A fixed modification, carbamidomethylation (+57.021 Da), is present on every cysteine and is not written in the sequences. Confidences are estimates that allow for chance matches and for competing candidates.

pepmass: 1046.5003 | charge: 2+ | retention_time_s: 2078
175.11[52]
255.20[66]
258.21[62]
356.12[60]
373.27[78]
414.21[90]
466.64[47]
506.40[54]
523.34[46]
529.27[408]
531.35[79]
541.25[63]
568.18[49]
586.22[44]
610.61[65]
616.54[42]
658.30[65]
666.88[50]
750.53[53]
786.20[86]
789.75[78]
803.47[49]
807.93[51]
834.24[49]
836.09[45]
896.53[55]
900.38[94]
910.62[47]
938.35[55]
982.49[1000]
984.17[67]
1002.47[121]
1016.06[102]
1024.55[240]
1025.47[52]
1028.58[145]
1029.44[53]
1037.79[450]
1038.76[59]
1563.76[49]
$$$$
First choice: REKDEQQSSATTATGETPR (prob. 0.90)
Elemental formula: C82H138N28O36; Theoretical neutral mass: 2090.9829 Da; Cleavages seen: 6 of 18; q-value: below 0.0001; Order taken from the database: R1-K3, Q7-E16, T17-P18
Ions assigned: [(1037.79, "parent-H2O^2"), (529.27, "b4"), (414.21, "b3"), (786.20, "b6"), (373.27, "y3"), (255.20, "y2-NH3"), (658.30, "b5"), (541.25, "y5-H2O"), (258.21, "a2"), (356.12, "y3-NH3"), (896.53, "b7-H2O"), (175.11, "y1"), (1563.76, "y15")]

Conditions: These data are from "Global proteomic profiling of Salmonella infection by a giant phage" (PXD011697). Material from Salmonella phage SPN3US was analysed. Conditions of this sample: material: cells; medium: M9CA medium with glucose. Proteolysis was carried out with trypsin. Spectrometer: Orbitrap Fusion Lumos. Fragment tolerance: 0.5 m/z.